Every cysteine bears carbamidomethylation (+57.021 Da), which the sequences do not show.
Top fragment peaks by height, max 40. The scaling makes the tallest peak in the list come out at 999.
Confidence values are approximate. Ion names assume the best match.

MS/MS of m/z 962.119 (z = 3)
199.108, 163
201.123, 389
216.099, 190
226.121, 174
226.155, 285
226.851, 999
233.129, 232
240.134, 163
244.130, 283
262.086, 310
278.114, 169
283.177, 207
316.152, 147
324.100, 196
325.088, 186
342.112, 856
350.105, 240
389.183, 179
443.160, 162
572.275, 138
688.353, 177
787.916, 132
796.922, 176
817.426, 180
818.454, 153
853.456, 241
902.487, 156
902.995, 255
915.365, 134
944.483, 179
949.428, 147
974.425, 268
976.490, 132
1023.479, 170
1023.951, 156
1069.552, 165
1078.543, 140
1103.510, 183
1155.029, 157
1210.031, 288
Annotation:
201.123  b2
283.177  internal-GKP
316.152  b3
324.100  y2-H2O
342.112  y2
443.160  y3
787.916  b15-NH3++
817.426  b8
902.487  b17++
902.995  b17++ iso1
Peptide candidates:
* TVDKSTGKPTLYNVSLVM[+15.9949]SDMASTCY	outside chance, 30%
* TVDKSTGKPTLYNVSLVMSDM[+15.9949]ASTCY	outside chance, 30%
* another sequence or form	uncertain, 40%

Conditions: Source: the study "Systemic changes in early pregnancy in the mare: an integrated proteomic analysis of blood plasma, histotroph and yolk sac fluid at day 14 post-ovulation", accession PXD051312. The sample comes from Equus caballus. Sample conditions: health: non-pregnant; time: day 14 post-ovulation. The digestion used trypsin. For these spectra the fragmentation method was HCD.